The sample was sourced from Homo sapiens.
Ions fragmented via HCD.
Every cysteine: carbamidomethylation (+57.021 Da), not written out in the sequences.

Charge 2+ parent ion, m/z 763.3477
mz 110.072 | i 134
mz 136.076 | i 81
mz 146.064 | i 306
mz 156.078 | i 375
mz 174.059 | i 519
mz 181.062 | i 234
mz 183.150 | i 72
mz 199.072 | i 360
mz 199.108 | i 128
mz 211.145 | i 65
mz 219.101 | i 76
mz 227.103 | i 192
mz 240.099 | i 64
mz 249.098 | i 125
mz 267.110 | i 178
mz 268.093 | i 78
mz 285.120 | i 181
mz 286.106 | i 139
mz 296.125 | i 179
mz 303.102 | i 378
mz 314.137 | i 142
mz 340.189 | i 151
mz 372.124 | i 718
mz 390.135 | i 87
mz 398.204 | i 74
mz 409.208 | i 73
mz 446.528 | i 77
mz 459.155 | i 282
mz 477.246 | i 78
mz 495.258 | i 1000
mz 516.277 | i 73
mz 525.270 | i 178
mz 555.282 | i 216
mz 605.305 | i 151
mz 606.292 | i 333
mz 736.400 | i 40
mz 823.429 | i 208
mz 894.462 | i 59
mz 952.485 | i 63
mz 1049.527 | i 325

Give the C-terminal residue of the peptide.
H, histidine.

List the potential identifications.
  (+42.01)-MESSPESLQPLEH	very strong, 99%

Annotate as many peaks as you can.
110.07	immonium H
146.06	a1
156.08	y1
174.06	b1
183.15	internal PL-CO
199.11	internal PE-CO
211.15	internal PL
227.10	internal PE
267.11	y2-H2O
285.12	y2
296.13	internal SPE-H2O
303.10	b2
314.14	internal SPE
340.19	internal PLE
372.12	b3-H2O
390.14	b3
398.20	y3
459.16	b4-H2O
477.25	y4-H2O
495.26	y4
525.27	y9²⁺
555.28	internal PESLQ
605.31	y5-H2O
606.29	y5-NH3
736.40	y6
823.43	y7
952.49	y8
1049.53	y9

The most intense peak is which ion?
What appears at m/z 495.258 is y4, namely the last 4 residues (PLEH), charge 1+.

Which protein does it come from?
Ubiquitin carboxyl-terminal hydrolase MINDY-2 (MINDY2, Q8NBR6), residues 1 to 13.

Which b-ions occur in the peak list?
b1, b2 and b3.